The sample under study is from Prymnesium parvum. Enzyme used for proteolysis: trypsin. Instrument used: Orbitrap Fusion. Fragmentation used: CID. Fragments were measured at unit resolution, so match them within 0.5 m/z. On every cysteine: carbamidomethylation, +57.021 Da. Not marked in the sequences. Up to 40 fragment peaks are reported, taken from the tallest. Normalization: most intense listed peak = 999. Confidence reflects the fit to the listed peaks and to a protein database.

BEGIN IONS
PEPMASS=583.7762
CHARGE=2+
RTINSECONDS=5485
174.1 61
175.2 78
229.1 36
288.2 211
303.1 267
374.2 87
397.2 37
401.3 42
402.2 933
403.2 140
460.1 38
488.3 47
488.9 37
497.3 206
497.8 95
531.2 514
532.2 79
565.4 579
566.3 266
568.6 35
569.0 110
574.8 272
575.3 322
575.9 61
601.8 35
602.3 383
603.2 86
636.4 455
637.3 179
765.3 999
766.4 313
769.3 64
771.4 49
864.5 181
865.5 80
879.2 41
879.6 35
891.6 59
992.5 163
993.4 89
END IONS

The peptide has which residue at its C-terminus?
Arginine, written R.

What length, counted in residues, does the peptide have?
The peptide has 9 residues.

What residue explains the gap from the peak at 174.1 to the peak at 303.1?
Taking the difference yields 129.0, in agreement with glutamate (E), residue mass 129.0.

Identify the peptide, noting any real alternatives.
#1 [+42.0106]-MEVEAYNLR | 0.99

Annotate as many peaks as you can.
174.1 -> b1; 175.2 -> y1; 288.2 -> y2; 303.1 -> b2; 374.2 -> a3; 402.2 -> b3 or y3; 488.3 -> y8-H2O²⁺; 497.3 -> y8²⁺; 531.2 -> b4; 532.2 -> b4 M+1; 565.4 -> y4; 566.3 -> y4 M+1; 575.3 -> precursor-H2O²⁺; 602.3 -> b5; 603.2 -> b5 M+1; 636.4 -> y5; 637.3 -> y5 M+1; 765.3 -> y6 or b6; 864.5 -> y7; 865.5 -> y7 M+1; 992.5 -> b8

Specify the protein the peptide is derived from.
Phospholipase A-2-activating protein (AB1Y20_008053, A0AB34IVK0), residues 1 to 9.

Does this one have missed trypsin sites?
No, none.